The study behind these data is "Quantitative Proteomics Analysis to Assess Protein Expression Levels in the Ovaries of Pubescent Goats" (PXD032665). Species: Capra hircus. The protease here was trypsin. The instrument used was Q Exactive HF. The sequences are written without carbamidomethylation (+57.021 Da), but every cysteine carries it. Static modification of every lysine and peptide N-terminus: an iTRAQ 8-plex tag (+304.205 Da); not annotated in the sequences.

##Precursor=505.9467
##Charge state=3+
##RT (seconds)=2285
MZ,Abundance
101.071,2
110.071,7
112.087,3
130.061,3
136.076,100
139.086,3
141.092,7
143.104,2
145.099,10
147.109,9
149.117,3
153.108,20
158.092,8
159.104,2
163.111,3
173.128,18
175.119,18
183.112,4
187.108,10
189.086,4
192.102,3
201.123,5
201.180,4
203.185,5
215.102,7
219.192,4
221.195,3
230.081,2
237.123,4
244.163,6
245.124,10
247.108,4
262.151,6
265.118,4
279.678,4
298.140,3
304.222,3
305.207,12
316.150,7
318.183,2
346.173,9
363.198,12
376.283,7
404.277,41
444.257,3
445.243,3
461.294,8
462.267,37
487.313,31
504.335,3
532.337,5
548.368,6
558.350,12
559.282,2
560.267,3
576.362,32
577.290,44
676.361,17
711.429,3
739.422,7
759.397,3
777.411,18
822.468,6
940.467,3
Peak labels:
175.119	y1+ +R
262.151	y2+ +S
363.198	y3+ +T
462.267	y4+ +V
577.290	y5+ +D
676.361	y6+ +V
777.411	y7+ +T
940.467	y8+ +Y
404.277	b1+ +V
576.362	b3+ +TA
739.422	b4+ +Y
158.092	y1-NH3+
245.124	y2-NH3+
346.173	y3-NH3+
444.257	y4-H2O+
445.243	y4-NH3+
559.282	y5-H2O+
560.267	y5-NH3+
759.397	y7-H2O+
487.313	b2-H2O+
558.350	b3-H2O+
822.468	b5-H2O+
376.283	a1+
548.368	a3+
711.429	a4+
173.128	int. TV-CO
183.112	int. TV-H2O
187.108	int. VD-CO
189.086	int. TS
201.123	int. TV
215.102	int. VD
237.123	int. YT-CO
247.108	int. YT-H2O
265.118	int. YT
298.140	int. TVD-H2O
316.150	int. TVD
112.087	Imm-R-NH3
136.076	Imm-Y
Leading candidate: VTAYTVDVTSR
Estimated probability: 99%
Precursor error: -4.3 ppm; Explained intensity: 79%; Backbone bonds with an ion: 9 of 10; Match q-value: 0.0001; Protein: AHNAK nucleoprotein (AHNAK, A0A452EQJ4); Position in protein: 158-168; Species: Capra hircus; Observed mass: 1514.818 Da